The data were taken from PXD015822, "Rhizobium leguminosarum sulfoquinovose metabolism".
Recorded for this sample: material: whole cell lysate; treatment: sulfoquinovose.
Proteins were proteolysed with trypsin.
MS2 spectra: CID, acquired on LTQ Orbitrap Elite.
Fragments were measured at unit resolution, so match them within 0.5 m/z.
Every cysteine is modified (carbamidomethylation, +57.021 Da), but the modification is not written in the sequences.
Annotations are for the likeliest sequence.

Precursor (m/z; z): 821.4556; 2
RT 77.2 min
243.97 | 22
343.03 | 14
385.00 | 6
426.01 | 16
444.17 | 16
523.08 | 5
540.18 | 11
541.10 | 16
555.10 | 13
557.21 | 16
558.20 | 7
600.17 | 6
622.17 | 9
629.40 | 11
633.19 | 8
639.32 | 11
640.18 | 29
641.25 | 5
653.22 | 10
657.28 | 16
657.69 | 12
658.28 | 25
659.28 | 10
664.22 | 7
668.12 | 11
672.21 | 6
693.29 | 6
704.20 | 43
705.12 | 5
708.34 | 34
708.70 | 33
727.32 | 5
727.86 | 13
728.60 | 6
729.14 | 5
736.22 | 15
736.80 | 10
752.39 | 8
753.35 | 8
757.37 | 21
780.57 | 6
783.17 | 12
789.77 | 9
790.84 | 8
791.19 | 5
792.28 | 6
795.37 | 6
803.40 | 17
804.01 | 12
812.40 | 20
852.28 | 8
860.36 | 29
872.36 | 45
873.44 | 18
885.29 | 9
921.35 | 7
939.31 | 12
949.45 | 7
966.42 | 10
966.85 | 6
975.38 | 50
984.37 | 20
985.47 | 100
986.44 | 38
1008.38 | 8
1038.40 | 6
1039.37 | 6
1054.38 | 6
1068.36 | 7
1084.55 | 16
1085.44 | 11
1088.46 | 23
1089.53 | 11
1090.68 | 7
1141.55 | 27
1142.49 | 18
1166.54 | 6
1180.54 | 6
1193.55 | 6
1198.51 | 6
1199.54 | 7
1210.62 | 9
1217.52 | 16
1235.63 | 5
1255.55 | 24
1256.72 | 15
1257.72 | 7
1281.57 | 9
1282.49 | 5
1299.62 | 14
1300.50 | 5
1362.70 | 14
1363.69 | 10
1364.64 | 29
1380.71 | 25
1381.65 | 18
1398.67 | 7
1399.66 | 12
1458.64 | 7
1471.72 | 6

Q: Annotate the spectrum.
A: 243.97 y2 | 343.03 y3 | 444.17 y4 | 557.21 y5 | 658.28 y6 | 757.37 y7 | 872.36 y8 | 985.47 y9 | 1084.55 y10 | 1141.55 y11 | 1255.55 y12 | 1471.72 y14 | 736.22 y14(2+) | 657.28 b7 | 885.29 b9 | 984.37 b10 | 1198.51 b12 | 1299.62 b13 | 1398.67 b14 | 727.32 y14-H2O(2+) | 541.10 b6-NH3 | 640.18 b7-NH3 | 752.39 b8-H2O | 753.35 b8-NH3 | 966.42 b10-H2O | 1068.36 b11-NH3 | 1180.54 b12-H2O | 1281.57 b13-H2O | 1380.71 b14-H2O | 540.18 y5-NH3 or b6-H2O | 812.40 precursor-H2O(2+) | 659.28 y6 13C | 873.44 y8 13C | 986.44 y9 13C | 1142.49 y11 13C | 1256.72 y12 13C | 1300.50 b13 13C

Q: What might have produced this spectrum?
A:
  AVSENGVLDVTLTVPK: near certain